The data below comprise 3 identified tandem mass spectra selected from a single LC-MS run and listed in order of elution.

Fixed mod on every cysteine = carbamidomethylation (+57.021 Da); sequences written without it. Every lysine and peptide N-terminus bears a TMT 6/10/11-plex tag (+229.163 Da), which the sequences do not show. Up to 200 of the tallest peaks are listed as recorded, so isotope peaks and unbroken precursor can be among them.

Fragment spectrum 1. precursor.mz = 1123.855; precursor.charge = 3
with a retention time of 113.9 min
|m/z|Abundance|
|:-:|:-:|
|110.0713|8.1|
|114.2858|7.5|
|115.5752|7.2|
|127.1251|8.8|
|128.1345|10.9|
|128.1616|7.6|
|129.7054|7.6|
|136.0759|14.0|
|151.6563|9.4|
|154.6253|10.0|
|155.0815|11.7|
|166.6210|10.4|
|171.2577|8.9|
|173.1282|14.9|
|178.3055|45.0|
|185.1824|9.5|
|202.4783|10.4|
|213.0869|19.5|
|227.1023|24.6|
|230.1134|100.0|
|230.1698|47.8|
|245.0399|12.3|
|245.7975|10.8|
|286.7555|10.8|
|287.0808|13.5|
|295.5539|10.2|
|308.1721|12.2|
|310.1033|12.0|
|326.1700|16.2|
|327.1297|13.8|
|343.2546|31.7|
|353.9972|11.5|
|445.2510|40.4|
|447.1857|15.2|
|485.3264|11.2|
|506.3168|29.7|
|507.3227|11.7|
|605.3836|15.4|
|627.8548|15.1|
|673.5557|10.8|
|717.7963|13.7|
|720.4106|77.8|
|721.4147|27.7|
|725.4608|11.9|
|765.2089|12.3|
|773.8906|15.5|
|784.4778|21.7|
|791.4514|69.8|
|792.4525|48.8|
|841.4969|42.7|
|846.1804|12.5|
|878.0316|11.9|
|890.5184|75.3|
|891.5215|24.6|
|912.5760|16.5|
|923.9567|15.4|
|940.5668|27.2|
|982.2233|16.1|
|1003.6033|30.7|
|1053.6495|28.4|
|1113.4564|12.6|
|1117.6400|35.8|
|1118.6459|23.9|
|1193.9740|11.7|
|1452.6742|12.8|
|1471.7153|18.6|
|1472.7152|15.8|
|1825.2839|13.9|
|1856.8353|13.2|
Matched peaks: y2 at 230.1134 | b4 at 720.4106 | b6 at 890.5184 | b5 at 791.4514 | b5 M+1 at 792.4525 | whole tag at 230.1698 | b8 at 1117.6400 | b1 at 343.2546 | b7 at 1003.6033 | b2 at 506.3168 | b4 M+1 at 721.4147 | b6 M+1 at 891.5215 | b8 M+1 at 1118.6459 | y2-NH3 at 213.0869 | b3 at 605.3836 | b9(2+) at 627.8548 | imm Y at 136.0759 | y3-NH3 at 327.1297 | b2 M+1 at 507.3227 | tag reporter at 128.1345 | tag reporter at 127.1251 | imm H at 110.0713
Best candidate: IYVDAVINHMCGAGNPAGTSSTCGSYLNPN - 0.90
Calculated monoisotopic mass: 3368.5427 Da; Cleavages seen: 10 of 29; Peptide ends: one end was not made by the enzyme

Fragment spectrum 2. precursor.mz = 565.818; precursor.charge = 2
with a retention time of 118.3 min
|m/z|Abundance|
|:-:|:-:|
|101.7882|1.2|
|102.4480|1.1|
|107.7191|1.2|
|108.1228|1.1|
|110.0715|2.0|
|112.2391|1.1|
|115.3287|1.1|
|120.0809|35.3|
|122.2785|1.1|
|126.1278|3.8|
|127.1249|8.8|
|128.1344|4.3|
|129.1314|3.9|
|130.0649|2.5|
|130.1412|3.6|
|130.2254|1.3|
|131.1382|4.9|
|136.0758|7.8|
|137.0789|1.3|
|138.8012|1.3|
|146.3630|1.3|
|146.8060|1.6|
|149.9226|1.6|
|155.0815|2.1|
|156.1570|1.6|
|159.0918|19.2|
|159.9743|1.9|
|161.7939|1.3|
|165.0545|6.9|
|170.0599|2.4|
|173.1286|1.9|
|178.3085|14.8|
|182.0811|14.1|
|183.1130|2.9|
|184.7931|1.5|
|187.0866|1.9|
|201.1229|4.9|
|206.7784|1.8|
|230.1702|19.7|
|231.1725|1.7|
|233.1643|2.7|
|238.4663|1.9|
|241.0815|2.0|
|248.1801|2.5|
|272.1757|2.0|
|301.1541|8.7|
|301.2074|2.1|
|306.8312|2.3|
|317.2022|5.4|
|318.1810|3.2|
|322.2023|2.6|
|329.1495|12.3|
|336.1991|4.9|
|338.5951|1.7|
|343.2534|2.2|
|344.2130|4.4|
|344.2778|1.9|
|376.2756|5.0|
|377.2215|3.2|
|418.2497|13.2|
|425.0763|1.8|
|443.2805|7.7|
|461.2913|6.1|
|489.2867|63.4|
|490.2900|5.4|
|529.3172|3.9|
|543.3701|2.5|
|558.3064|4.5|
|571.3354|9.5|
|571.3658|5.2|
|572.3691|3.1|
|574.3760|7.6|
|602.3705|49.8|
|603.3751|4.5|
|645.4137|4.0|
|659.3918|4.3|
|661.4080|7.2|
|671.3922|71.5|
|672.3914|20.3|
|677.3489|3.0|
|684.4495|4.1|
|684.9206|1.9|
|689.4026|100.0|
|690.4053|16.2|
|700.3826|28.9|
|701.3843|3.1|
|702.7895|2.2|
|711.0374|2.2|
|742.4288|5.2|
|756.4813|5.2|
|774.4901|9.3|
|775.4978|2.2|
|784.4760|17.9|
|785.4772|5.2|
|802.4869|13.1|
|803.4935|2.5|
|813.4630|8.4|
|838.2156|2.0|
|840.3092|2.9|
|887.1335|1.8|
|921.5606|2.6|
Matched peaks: b5 at 689.4026 | b5-H2O at 671.3922 | b3 at 489.2867 | b4 at 602.3705 | imm F at 120.0809 | b5-H2O M+1 at 672.3914 | whole tag at 230.1702 | b6-H2O at 784.4760 | b5 M+1 at 690.4053 | y1 at 182.0811 | b2 at 418.2497 | b6 at 802.4869 | y2 at 329.1495 | a6 at 774.4901 | tag reporter at 127.1249 | imm Y at 136.0758 | a4 at 574.3760 | a5 at 661.4080 | a3 at 461.2913 | b1 at 317.2022 | b3 M+1 at 490.2900 | b6-H2O M+1 at 785.4772 | internal IS at 201.1229 | tag reporter at 131.1382 | b4 M+1 at 603.3751 | tag reporter at 128.1344 | tag reporter at 129.1314 | tag reporter at 126.1278 | tag reporter at 130.1412 | internal IS-H2O at 183.1130 | b6 M+1 at 803.4935 | a6 M+1 at 775.4978 | internal IS-CO at 173.1286 | whole tag M+1 at 231.1725 | imm Y M+1 at 137.0789
Best candidate: STAISLFY - 0.99
Calculated monoisotopic mass: 1129.6222 Da; Cleavages seen: 7 of 7; Peptide ends: one end was not made by the enzyme

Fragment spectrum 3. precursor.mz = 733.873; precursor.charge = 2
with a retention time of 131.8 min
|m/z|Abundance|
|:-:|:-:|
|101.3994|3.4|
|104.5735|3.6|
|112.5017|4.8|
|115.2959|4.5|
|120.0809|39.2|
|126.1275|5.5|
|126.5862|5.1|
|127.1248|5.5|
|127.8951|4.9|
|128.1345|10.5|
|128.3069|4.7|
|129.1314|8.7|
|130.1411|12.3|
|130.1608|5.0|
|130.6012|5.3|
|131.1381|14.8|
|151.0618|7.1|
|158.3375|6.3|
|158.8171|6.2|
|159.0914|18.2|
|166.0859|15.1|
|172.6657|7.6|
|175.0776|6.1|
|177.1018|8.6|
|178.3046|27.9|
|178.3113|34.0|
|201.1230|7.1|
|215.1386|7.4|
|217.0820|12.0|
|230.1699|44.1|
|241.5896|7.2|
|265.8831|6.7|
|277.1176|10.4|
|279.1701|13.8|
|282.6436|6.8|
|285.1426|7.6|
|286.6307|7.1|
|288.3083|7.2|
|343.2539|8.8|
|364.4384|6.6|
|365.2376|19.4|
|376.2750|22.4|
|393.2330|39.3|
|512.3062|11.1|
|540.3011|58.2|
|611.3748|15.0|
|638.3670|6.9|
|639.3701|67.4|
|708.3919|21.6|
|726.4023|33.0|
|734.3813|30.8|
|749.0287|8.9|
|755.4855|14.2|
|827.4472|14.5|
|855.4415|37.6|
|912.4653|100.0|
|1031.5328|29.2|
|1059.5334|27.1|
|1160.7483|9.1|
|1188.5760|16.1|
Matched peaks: b6 at 912.4653 | b3 at 639.3701 | b2 at 540.3011 | whole tag at 230.1699 | b1 at 393.2330 | imm F at 120.0809 | b5 at 855.4415 | b4 at 726.4023 | a7 at 1031.5328 | b7 at 1059.5334 | b4-H2O at 708.3919 | a1 at 365.2376 | b8 at 1188.5760 | y1 at 166.0859 | a3 at 611.3748 | tag reporter at 131.1381 | a5 at 827.4472 | y2 at 279.1701 | tag reporter at 130.1411 | internal SE at 217.0820 | a2 at 512.3062 | tag reporter at 128.1345 | internal FE at 277.1176 | tag reporter at 129.1314 | tag reporter at 127.1248 | tag reporter at 126.1275
Best candidate: YFVSEGFELF - 0.99
Calculated monoisotopic mass: 1465.7332 Da; Cleavages seen: 9 of 9; Peptide ends: one end was not made by the enzyme

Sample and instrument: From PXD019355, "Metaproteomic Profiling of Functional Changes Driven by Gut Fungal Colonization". Material from Mus musculus was analysed. Sample details: material: jejunal tissue. Digestion protease: trypsin. Fragmentation by HCD; spectra measured on Orbitrap Fusion Lumos.